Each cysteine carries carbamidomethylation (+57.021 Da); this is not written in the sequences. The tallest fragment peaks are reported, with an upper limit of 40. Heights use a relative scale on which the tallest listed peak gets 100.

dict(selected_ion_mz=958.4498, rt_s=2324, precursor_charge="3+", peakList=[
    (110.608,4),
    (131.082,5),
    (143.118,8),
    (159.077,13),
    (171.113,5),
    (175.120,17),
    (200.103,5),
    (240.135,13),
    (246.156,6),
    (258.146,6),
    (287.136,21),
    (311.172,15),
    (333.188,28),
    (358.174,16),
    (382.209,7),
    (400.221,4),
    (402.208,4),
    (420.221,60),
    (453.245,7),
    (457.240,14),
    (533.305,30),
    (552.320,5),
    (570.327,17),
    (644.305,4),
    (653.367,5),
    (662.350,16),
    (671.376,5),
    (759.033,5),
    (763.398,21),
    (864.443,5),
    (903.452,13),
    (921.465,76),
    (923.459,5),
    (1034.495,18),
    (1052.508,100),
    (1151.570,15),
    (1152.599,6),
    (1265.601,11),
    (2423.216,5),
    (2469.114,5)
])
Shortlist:
- AVSAQITSSDAM(ox)SSQQNVMGTTEISSAR | 99%
PTMs: oxidation on M12
Elemental formula: C113H193N35O48S2
Bonds covered: 16 of 27
Protein's organism: Homo sapiens
Neutral mass: 2872.328 Da
Residues the ladder does not order: A1-V2, A4-Q5, S8-N17
Marked peaks: y1 (175.120), y2 (246.156), y3 (333.188), y4 (420.221), y5 (533.305), y6 (662.350), y7 (763.398), y8 (864.443), y9 (921.465), y10 (1052.508), y11 (1151.570), b2 (171.113), b3 (258.146), b5 (457.240), b6 (570.327), b7 (671.376), y4-18 (402.208), y9-18 (903.452), y10-18 (1034.495), b3-18 (240.135), b4-18 (311.172), b6-18 (552.320), b7-18 (653.367), a2 (143.118), int SA-28 (131.082), int SA (159.077), int AQ (200.103), int SAQ (287.136), int SAQI (400.221)

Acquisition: The origin of the sample is Homo sapiens. Fragmentation by HCD.